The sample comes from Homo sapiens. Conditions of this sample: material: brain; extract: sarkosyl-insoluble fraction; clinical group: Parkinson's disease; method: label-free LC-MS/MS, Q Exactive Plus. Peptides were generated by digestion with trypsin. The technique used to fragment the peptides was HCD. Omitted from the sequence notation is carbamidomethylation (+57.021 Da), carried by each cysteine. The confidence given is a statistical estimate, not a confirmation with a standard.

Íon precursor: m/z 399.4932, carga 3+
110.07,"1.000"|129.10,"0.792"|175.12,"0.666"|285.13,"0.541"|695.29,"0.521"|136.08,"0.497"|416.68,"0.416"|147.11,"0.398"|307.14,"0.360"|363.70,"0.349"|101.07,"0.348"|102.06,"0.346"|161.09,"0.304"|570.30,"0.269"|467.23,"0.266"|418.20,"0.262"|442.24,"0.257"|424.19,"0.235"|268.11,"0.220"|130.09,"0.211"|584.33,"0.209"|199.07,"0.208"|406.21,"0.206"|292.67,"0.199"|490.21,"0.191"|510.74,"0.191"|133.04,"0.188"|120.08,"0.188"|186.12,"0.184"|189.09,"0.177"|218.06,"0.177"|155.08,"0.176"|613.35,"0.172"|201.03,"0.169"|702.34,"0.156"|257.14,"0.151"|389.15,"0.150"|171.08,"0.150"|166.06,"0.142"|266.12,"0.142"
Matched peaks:
- 102.06: immonium E
- 110.07: immonium H
- 120.08: immonium F
- 129.10: y1-H2O
- 130.09: y1-NH3
- 133.04: immonium C(cam)
- 147.11: y1
- 218.06: b2
- 307.14: y2
- 389.15: CEV internal
- 406.21: y3
- 416.68: y6²⁺
- 490.21: y7²⁺
- 695.29: y5
Putative peptide: GCFHCEVCK
Chance of being right: 99%
Monoisotopic mass: 1195.4573 Da; Matched intensity: 44%; Bond coverage: 6 of 8; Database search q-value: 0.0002; Organism: Homo sapiens; Measured neutral mass: 1195.458 Da